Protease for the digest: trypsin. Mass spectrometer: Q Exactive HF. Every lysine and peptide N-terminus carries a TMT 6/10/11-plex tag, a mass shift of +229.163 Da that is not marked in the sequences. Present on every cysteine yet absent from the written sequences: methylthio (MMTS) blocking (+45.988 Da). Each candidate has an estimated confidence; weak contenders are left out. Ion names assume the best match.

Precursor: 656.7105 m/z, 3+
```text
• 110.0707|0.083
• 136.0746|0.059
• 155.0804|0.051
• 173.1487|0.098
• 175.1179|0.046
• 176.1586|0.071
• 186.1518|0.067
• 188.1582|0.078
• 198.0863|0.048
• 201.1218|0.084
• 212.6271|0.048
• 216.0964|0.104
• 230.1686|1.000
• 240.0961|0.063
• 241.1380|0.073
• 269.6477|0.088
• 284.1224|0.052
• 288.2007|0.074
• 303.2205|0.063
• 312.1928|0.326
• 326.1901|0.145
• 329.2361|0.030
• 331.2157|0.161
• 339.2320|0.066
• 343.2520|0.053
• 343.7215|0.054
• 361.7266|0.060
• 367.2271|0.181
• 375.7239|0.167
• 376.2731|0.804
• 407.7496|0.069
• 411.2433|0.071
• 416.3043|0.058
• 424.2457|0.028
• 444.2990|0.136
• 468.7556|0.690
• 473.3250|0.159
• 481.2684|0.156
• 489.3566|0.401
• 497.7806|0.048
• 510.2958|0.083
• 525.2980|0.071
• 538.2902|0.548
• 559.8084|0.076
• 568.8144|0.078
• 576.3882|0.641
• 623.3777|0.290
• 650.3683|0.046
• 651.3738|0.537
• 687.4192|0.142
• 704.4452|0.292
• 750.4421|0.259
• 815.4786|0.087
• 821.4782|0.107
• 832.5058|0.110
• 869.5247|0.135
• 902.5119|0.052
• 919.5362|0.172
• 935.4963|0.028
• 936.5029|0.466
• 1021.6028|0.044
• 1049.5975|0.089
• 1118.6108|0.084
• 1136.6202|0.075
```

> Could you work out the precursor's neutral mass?
The value is 1967.110 Da, the product of (m/z − 1.00728) and 3.

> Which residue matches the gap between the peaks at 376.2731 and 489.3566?
The peaks are 113.0835 apart, matching leucine or isoleucine (L/I) with residue mass 113.0841.

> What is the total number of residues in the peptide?
It contains 15 residues.

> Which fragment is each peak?
  110.0707 imm H
  198.0863 int(SQ-H2O)
  201.1218 int(LS)
  212.6271 b2++
  216.0964 int(SQ)
  230.1686 cleaved tag
  241.1380 b3++
  269.6477 b4++
  326.1901 b5++
  339.2320 a1
  343.7215 y4-H2O++
  367.2271 b1
  375.7239 b6++
  376.2731 y1
  407.7496 y5-H2O++
  411.2433 b7++
  424.2457 b2
  468.7556 b8++
  481.2684 b3
  489.3566 y2
  510.2958 a4
  525.2980 b9++
  538.2902 b4
  559.8084 b10-H2O++
  568.8144 b10++
  576.3882 y3
  623.3777 a5
  650.3683 y10-H2O++
  651.3738 b5
  687.4192 y4-NH3
  704.4452 y4
  750.4421 b6
  815.4786 y5-NH3
  821.4782 b7
  832.5058 y5
  902.5119 y6-NH3
  919.5362 y6
  936.5029 b8
  1118.6108 b10-H2O
  1136.6202 b10

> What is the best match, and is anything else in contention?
{"HGGGIVADLSQQSLK": "firm"}

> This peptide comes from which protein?
Protein phosphatase 1 regulatory subunit 7 (Ppp1r7, Q5HZV9, Rattus norvegicus), residues 35 to 49 (not unique: other genes encoding it, 1).